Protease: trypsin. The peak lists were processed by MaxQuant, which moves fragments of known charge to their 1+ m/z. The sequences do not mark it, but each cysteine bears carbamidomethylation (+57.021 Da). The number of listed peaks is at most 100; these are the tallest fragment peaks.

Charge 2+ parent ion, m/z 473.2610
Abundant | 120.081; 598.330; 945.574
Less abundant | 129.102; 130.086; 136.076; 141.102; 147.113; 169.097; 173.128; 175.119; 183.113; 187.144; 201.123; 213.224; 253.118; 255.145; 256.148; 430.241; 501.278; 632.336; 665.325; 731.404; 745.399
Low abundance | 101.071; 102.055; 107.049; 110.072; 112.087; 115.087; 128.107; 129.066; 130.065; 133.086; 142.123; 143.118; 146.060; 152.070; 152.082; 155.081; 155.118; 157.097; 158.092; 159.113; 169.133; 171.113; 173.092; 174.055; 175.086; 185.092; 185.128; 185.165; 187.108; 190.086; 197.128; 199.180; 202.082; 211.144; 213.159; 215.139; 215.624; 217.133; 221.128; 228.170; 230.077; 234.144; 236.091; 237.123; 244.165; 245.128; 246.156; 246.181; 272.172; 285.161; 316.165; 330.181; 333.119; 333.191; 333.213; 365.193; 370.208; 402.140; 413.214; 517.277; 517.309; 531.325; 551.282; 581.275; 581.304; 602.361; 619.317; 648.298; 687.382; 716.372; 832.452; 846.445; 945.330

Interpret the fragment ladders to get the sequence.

At charge 2+, a precursor m/z of 473.2610 gives a neutral mass of 944.507 Da.

y ladder, starting at 19.018 for water plus a proton, read from the C-terminus:
y1 175.119: +156.101 = R
y2 246.156: +71.037 = A
y3 333.191: +87.035 = S
y4 430.241: +97.050 = P
y5 501.278: +71.037 = A
y6 598.330: +97.052 = P
y7 745.399: +147.069 = F
y8 846.445: +101.046 = T
Delta (MH+ - last y): 99.07 = V

Peptide match VTFPAPSAR; calc. mass 944.508 Da.

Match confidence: very high, 99%
Explained peaks: 175.119 (y1+), 246.156 (y2+), 333.191 (y3+), 430.241 (y4+), 215.624 (y4++), 501.278 (y5+), 598.330 (y6+), 745.399 (y7+), 846.445 (y8+), 201.123 (b2+), 158.092 (y1-NH3+), 316.165 (y3-NH3+), 413.214 (y4-NH3+), 581.304 (y6-NH3+), 183.113 (b2-H2O+), 330.181 (b3-H2O+), 173.128 (a2+), 141.102 (internal PA-CO), 157.097 (internal PS-CO), 169.097 (internal PA), 185.092 (internal PS), 217.133 (internal FP-CO), 245.128 (internal FP), 112.087 (imm. R-NH3), 120.081 (imm. F)